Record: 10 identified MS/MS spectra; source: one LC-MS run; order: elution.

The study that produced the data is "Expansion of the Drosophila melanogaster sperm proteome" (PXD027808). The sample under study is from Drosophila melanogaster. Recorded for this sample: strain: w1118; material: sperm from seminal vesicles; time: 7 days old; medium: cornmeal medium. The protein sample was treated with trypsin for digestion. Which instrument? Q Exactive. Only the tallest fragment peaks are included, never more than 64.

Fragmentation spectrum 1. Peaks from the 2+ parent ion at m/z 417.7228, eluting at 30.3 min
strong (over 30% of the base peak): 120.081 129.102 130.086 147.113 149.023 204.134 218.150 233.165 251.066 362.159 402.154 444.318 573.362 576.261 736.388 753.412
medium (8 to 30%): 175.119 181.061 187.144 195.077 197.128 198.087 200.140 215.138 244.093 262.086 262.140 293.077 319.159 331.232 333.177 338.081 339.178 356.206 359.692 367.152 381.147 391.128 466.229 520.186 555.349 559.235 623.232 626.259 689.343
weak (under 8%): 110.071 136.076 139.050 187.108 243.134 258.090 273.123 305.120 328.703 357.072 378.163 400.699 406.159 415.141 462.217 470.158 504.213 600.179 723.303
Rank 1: NM[Oxidation]EIIAK
Est. probability: 0.99
Other contenders: n/a
Mods: oxidation on M2
Formula: C35H63N9O12S
Cleavages seen: 5 of 6
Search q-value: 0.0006
Precursor neutral mass: 833.431 Da
Order taken from the database: N1-M2
Annotation:
129.102  y1-H2O
130.086  y1-NH3
147.113  y1
198.087  b2-CH4SO
200.140  y2-H2O
218.150  y2
262.086  b2
331.232  y3
391.128  b3
444.318  y4
504.213  b4
555.349  y5-H2O
573.362  y5

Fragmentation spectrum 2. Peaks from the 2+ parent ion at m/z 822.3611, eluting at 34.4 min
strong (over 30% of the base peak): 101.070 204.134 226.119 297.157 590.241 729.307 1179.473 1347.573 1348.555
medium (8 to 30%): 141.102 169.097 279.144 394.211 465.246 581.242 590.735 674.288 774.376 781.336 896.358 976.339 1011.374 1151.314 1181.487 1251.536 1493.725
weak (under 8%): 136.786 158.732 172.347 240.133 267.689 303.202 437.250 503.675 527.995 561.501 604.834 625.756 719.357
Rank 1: APQPAPADDC[Carbamidomethyl]SC[Carbamidomethyl]AVGK
Est. probability: 0.99
Other contenders: n/a
Mods: carbamidomethylation on C10 and carbamidomethylation on C12
Formula: C66H106N20O25S2
Cleavages seen: 9 of 15
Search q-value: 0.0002
Precursor neutral mass: 1642.708 Da
Order taken from the database: A1-P2, P6-A7, C10-A13, G15-K16
Annotation:
101.070  immonium Q
141.102  a2
169.097  b2
204.134  y2
226.119  internal PQ
240.133  internal APA
279.144  b3-H2O
297.157  b3
303.202  y3
394.211  b4
437.250  a5
465.246  b5
581.242  y11-H2O++
590.241  y11++
625.756  y12++
674.288  y13++
729.307  y14-H2O++
781.336  y7
896.358  y8
1011.374  y9
1179.473  y11
1347.573  y13

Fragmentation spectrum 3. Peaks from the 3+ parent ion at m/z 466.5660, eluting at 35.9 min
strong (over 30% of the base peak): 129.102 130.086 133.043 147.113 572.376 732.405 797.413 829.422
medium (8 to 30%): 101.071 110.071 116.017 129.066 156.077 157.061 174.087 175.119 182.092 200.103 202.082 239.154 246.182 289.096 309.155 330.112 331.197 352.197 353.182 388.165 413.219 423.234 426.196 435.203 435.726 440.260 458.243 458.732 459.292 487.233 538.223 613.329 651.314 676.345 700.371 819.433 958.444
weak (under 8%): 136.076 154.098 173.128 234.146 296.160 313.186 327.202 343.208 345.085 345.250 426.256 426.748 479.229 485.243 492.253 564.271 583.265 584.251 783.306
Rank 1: QALGAC[Carbamidomethyl]PSSEHIK
Est. probability: 0.99
Other contenders: n/a
Mods: carbamidomethylation on C6
Formula: C58H96N18O20S
Cleavages seen: 6 of 12
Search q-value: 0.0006
Precursor neutral mass: 1396.676 Da
Order taken from the database: Q1-A2, G4-A5, P7-S8, S9-I12
Annotation:
101.071  a1
110.071  immonium H
129.102  y1-H2O
130.086  y1-NH3
133.043  immonium C(cam)
147.113  y1
182.092  b2-H2O
200.103  b2
289.096  internal GAC[Carbamidomethyl]
296.160  b3-NH3
313.186  b3
352.197  b4-H2O
353.182  b4-NH3
423.234  b5-H2O
479.229  y8++
538.223  internal PSSEH
583.265  b6-H2O
584.251  b6-NH3
613.329  y5
651.314  internal PSSEHI
797.413  y7
Looks chimeric with: NSC[Carbamidomethyl]LNVVK [z=2] - b2 202.082, y2 246.182, y3 345.250, y4 459.292, y5 572.376, y6 732.405, y7 819.433

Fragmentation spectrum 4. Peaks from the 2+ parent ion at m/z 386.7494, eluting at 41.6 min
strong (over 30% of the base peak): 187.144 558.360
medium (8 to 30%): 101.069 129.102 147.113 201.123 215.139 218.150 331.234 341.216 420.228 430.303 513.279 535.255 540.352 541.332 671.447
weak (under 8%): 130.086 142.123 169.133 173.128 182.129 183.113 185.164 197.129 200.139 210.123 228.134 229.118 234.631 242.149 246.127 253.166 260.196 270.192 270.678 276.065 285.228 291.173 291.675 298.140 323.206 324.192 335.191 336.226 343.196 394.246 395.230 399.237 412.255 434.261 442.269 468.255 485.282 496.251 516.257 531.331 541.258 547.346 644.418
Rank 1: TLQVLAK
Est. probability: 0.99
Other contenders: n/a
Mods: none
Formula: C35H65N9O10
Cleavages seen: 6 of 6
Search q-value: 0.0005
Precursor neutral mass: 771.484 Da
Order taken from the database: none
Annotation:
129.102  y1-H2O
130.086  y1-NH3
147.113  y1
187.144  a2
197.129  b2-H2O
200.139  y2-H2O
201.123  y2-NH3
215.139  b2
218.150  y2
228.134  internal QV
242.149  internal LQ
331.234  y3
336.226  y6++
341.216  internal LQV
343.196  b3
412.255  internal QVLA
430.303  y4
442.269  b4
541.332  y5-NH3
558.360  y5
671.447  y6

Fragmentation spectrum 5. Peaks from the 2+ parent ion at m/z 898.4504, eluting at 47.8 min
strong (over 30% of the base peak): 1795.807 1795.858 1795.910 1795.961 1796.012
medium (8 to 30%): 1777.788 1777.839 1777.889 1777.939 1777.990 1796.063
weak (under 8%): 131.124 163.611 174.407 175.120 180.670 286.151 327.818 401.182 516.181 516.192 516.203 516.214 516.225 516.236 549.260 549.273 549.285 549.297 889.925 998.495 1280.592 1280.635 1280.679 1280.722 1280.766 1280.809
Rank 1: ERDDHEQVETVALVR
Est. probability: 0.90
Other contenders: n/a
Mods: none
Formula: C74H122N24O28
Cleavages seen: 4 of 14
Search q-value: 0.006
Precursor neutral mass: 1794.886 Da
Order taken from the database: E1-R2, H5-V14
Annotation:
175.120  y1
286.151  b2
401.182  b3
516.203  b4
889.925  p-NH3++
1280.679  y11

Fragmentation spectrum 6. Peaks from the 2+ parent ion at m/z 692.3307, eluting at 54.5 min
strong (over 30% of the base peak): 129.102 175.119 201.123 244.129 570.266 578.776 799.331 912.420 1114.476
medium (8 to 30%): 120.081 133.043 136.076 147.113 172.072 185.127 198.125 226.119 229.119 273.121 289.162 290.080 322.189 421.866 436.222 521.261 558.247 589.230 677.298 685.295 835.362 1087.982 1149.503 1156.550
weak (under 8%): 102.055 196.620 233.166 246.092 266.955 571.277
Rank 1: DIDKLNDYMTR
Est. probability: 0.99
Other contenders: n/a
Mods: none
Formula: C58H94N16O21S
Cleavages seen: 6 of 10
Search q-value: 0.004
Precursor neutral mass: 1382.647 Da
Order taken from the database: D1-I2, D3-K4, Y8-T10
Annotation:
136.076  immonium Y
175.119  y1
201.123  a2
229.119  b2
244.129  internal DK
570.266  y4
685.295  y5
799.331  y6
912.420  y7

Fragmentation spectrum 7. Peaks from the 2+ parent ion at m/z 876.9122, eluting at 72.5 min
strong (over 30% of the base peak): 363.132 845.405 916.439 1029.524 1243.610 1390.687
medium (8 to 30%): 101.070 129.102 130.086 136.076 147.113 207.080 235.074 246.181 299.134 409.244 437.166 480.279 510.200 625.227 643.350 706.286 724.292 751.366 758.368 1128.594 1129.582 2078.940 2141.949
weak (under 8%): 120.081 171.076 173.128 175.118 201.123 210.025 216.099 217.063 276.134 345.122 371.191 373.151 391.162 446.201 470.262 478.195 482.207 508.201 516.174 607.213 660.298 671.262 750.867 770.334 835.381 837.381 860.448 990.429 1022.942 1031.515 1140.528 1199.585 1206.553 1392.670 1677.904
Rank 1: M[Oxidation]SQFDVIASDYAYVK
Est. probability: 0.99
Other contenders: n/a
Mods: oxidation on M1
Formula: C79H117N17O26S
Cleavages seen: 13 of 14
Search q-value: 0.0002
Precursor neutral mass: 1751.810 Da
Order taken from the database: M1-S2
Annotation:
101.070  immonium Q
120.081  immonium F
129.102  y1-H2O
130.086  y1-NH3
136.076  immonium Y
147.113  y1
171.076  b2-CH4SO
207.080  a2
216.099  internal SQ
217.063  b2-H2O
235.074  b2
246.181  y2
276.134  internal QF
299.134  b3-CH4SO
345.122  b3-H2O
363.132  b3
391.162  internal QFD
409.244  y3
437.166  internal ASDY
446.201  b4-CH4SO
478.195  internal SQFD
480.279  y4
482.207  a4
510.200  b4
607.213  b5-H2O
625.227  b5
643.350  y5
660.298  b6-CH4SO
706.286  b6-H2O
724.292  b6
750.867  y13-H2O++
751.366  y13-NH3++
758.368  y6
837.381  b7
845.405  y7
916.439  y8
1029.524  y9
1128.594  y10
1243.610  y11
1390.687  y12

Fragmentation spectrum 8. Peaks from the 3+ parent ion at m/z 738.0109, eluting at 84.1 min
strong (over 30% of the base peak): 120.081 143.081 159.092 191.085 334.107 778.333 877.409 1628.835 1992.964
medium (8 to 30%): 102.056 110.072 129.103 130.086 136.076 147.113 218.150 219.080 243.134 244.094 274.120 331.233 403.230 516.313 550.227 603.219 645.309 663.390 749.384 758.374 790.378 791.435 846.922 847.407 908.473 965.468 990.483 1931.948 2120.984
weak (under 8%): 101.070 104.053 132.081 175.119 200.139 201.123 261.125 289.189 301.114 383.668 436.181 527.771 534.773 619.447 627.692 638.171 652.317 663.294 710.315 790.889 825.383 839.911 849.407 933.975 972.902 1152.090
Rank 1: SMDWIEM[Oxidation]NHLNSFLM[Oxidation]IAK
Est. probability: 0.90
Other contenders: n/a
Mods: oxidation on M7 and oxidation on M15
Formula: C97H150N24O29S3
Cleavages seen: 7 of 17
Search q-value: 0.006
Precursor neutral mass: 2211.011 Da
Order taken from the database: S1-M2, E6-M15
Annotation:
102.056  immonium E
104.053  immonium M
110.072  immonium H
120.081  immonium F
129.103  y1-H2O
130.086  y1-NH3
147.113  y1
159.092  immonium W
191.085  a2
200.139  y2-H2O
201.123  y2-NH3
218.150  y2
219.080  b2
331.233  y3
334.107  b3
790.378  y13++
846.922  y14++
1628.835  y14-CH4SO

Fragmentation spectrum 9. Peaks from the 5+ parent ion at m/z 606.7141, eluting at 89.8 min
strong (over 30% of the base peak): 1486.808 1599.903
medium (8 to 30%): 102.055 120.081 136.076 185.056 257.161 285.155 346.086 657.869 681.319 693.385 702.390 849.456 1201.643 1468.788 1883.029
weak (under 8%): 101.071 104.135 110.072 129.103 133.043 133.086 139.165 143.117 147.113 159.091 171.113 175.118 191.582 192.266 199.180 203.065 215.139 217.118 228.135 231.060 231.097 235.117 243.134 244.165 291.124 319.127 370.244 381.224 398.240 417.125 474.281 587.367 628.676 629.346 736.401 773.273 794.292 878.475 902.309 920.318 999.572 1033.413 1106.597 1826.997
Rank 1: DDDAC[Carbamidomethyl]LTEILGGGIITAITEHRPSLPHK
Est. probability: 0.99
Other contenders: n/a
Mods: carbamidomethylation on C5
Formula: C130H213N37O44S
Cleavages seen: 13 of 27
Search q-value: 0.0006
Precursor neutral mass: 3028.534 Da
Order taken from the database: C5-E8, L10-G11, G12-I14, T19-L25, P26-H27
Annotation:
102.055  immonium E
110.072  immonium H
129.103  y1-H2O
133.043  immonium C(cam)
143.117  internal LG-CO
147.113  y1
171.113  internal LG
203.065  a2
215.139  internal LT
228.135  internal LGG
231.060  b2
231.097  internal TE
235.117  internal PH
243.134  internal EI
285.155  internal LGGG
346.086  b3
381.224  y3
417.125  b4
657.869  y11++
693.385  y12++
773.273  b7-H2O
902.309  b8-H2O
920.318  b8
1033.413  b9
1201.643  y10
1468.788  y13-H2O
1486.808  y13
1599.903  y14
1826.997  y17

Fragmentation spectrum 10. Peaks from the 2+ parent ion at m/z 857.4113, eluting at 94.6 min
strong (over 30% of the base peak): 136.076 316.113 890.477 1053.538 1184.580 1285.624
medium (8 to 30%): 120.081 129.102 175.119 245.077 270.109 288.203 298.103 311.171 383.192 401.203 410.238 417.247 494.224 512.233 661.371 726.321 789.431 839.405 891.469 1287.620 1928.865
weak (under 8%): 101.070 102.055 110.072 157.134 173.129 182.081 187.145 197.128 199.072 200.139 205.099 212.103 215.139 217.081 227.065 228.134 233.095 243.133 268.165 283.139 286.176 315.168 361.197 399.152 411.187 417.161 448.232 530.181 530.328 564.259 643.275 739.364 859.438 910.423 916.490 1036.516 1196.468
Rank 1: EDALTMYTQMLELR
Est. probability: 0.99
Other contenders: n/a
Mods: none
Formula: C73H120N18O25S2
Cleavages seen: 12 of 13
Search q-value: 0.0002
Precursor neutral mass: 1712.808 Da
Order taken from the database: E1-D2
Annotation:
101.070  immonium Q
102.055  a1
136.076  immonium Y
175.119  y1
187.145  internal LT-CO
197.128  internal LT-H2O
205.099  internal TM-CO
215.139  internal LT
217.081  a2
227.065  b2-H2O
233.095  internal TM
243.133  internal LE
245.077  b2
268.165  internal ALT-H2O
286.176  internal ALT
288.203  y2
298.103  b3-H2O
316.113  b3
401.203  internal DALT
411.187  b4-H2O
417.247  y3
512.233  b5-H2O
530.328  y4
643.275  b6-H2O
661.371  y5
789.431  y6
890.477  y7
1036.516  y8-NH3
1053.538  y8
1184.580  y9
1285.624  y10